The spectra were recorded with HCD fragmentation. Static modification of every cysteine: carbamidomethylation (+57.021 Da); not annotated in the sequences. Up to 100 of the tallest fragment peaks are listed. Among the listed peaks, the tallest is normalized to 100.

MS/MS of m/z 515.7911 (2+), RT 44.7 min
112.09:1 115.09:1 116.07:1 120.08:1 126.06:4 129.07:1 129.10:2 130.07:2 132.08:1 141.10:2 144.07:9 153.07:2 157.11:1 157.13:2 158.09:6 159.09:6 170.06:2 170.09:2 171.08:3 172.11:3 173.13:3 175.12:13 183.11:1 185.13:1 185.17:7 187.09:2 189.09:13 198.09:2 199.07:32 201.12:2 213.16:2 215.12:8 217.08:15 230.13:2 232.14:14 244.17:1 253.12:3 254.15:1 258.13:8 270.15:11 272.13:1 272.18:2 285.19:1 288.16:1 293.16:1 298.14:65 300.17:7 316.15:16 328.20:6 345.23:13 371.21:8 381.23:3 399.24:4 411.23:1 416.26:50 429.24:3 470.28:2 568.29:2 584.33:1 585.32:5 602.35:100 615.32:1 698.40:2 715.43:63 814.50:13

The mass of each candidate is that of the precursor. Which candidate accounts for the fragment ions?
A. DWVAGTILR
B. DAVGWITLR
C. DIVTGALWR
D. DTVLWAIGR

DTVLWAIGR, labeled D.

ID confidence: 0.99
Labelled peaks:
y1	175.12
y2	232.14
y3	345.23
y4	416.26
y5	602.35
y6	715.43
y7	814.50
b2	217.08
b3	316.15
b4	429.24
b5	615.32
y1-H2O	157.11
y1-NH3	158.09
y2-NH3	215.12
y3-NH3	328.20
y4-NH3	399.24
y5-NH3	585.32
y5-NH3^2	293.16
y6-NH3	698.40
b2-H2O	199.07
b3-H2O	298.14
b4-H2O	411.23
a2	189.09
a3	288.16
internal-AI-CO	157.13
internal-TV-CO	173.13
internal-TV-H2O	183.11
internal-AI	185.13
internal-VL-CO	185.17
internal-TV	201.12
internal-VL	213.16
internal-WA-CO	230.13
internal-WA	258.13
internal-LW-CO	272.18
internal-LW	300.17
internal-LWA	371.21
internal-VLWA	470.28
immonium R-NH3	112.09
immonium W	159.09